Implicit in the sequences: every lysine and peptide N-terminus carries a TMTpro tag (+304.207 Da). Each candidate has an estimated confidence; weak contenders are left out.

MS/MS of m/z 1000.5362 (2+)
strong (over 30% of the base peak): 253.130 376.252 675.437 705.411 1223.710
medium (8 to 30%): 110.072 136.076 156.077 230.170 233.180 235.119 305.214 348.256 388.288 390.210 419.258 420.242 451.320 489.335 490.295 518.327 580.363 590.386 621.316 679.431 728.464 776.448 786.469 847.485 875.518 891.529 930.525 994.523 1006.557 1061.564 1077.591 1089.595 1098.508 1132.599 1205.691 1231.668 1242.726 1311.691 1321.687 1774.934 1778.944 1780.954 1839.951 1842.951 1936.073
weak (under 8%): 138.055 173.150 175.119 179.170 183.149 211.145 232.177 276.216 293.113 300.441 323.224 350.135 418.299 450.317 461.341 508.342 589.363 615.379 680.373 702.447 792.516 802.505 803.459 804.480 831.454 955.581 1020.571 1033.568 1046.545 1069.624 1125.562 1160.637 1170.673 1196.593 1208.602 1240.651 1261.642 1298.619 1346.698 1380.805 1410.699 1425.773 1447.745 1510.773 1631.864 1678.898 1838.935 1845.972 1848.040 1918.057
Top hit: AITDAAM[+15.9949]MAEE[-18.0106]LK (moderate, 80%); else AITDAAM[+15.9949]MAE[-18.0106]ELK (very low, 5%)
The site of the modification is ambiguous.
Annotation, assuming the first: 305.214 intact tag, 348.256 a1, 376.252 b1, 451.320 y1, 461.341 a2, 489.335 b2, 590.386 b3, 675.437 y3, 705.411 b4, 776.448 b5, 786.469 y4-H2O, 804.480 y4, 847.485 b6, 875.518 y5, 930.525 b7-CH4SO, 994.523 b7, 1006.557 y6, 1061.564 b8-CH4SO, 1089.595 y7-CH4SO, 1125.562 b8, 1132.599 b9-CH4SO, 1160.637 y8-CH4SO, 1196.593 b9, 1231.668 y9-CH4SO, 1261.642 b10-CH4SO, 1346.698 y10-CH4SO, 1410.699 y10, 1447.745 y11-CH4SO

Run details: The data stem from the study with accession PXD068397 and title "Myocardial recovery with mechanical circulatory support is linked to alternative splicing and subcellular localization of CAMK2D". Origin (species): Homo sapiens. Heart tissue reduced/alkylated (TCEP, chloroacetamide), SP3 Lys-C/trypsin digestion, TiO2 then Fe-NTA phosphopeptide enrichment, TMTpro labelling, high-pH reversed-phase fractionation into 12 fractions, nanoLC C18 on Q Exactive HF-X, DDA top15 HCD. The proteins had been digested by trypsin. MS/MS acquired on Q Exactive HF-X. Processing: isotope clusters collapsed and converted to charge 1; other peaks left as measured.